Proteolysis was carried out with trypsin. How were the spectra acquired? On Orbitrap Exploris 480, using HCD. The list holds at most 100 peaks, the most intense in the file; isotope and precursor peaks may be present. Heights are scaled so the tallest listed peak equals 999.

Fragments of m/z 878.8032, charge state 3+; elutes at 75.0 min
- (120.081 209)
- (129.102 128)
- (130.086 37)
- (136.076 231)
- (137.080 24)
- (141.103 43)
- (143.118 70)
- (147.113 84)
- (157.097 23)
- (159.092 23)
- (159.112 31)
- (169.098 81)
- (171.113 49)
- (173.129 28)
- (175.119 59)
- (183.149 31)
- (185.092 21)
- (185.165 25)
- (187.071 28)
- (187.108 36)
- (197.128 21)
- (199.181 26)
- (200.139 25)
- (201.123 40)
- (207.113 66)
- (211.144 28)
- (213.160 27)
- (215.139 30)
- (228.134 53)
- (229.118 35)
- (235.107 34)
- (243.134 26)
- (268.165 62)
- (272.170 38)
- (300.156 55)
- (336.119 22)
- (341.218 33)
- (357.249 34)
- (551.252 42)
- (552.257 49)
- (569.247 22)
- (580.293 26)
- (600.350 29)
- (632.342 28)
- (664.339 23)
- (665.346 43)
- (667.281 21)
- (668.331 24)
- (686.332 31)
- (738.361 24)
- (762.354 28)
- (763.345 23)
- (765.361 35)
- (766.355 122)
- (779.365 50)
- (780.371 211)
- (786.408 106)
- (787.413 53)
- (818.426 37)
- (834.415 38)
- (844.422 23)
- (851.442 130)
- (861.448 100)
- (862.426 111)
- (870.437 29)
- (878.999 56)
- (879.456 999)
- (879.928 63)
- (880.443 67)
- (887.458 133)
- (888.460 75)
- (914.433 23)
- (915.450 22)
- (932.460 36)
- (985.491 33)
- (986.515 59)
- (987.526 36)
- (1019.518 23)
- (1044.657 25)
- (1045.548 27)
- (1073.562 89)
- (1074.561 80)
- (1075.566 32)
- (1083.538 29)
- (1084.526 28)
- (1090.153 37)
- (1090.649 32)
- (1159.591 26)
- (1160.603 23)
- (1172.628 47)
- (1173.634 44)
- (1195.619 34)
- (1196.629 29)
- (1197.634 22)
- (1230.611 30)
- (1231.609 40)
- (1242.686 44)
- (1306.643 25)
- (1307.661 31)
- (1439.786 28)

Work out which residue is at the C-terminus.
That is arginine (R).

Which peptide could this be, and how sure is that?
SVGDVEVVEAPLPAVVSVTGEINTPR - confident, 99%

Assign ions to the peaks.
175.119 [y1], 272.170 [y2], 600.350 [y5], 786.408 [y7], 887.458 [y8], 986.515 [y9], 1073.562 [y10], 1172.628 [y11], 1439.786 [y14], 187.108 [b2], 686.332 [b7], 985.491 [b10], 1195.619 [b12], 870.437 [y8-NH3], 169.098 [b2-H2O], 668.331 [b7-H2O], 159.112 [a2], 268.165 [int. PAV], 300.156 [int. VEA], 787.413 [y7 M+1], 888.460 [y8 M+1], 987.526 [y9 M+1], 1074.561 [y10 M+1], 1075.566 [y10 M+2], 1173.634 [y11 M+1], 1196.629 [b12 M+1], 1197.634 [b12 M+2]

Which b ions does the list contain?
b2, b7, b10 and b12.